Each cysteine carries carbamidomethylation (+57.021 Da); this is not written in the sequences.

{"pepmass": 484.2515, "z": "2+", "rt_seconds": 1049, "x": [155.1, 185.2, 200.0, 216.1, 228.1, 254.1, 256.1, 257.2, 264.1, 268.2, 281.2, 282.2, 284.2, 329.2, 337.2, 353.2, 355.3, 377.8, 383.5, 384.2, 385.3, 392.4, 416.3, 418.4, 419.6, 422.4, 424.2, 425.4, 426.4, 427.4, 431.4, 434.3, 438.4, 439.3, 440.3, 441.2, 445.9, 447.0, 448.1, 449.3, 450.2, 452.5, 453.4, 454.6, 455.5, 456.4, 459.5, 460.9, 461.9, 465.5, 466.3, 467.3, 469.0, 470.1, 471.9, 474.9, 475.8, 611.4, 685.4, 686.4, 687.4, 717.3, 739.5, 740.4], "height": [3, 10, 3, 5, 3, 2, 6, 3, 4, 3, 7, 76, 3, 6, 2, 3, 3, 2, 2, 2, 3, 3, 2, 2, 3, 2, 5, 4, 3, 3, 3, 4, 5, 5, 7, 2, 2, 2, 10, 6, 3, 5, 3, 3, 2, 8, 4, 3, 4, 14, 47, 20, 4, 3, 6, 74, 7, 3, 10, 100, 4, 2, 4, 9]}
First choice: VYK(+8)DGDPR(+10)
P(correct): 75%
Observed mass: 966.488 Da
Identified fragments:
y1	185.2
y2	282.2
precursor-H2O++	474.9
b6	686.4

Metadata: The sample material stems from Staphylococcus aureus subsp. aureus str. Newman. Proteins were subjected to digestion with trypsin. Peptides were fragmented with CID. MS2 resolution: low (0.5 m/z tolerance).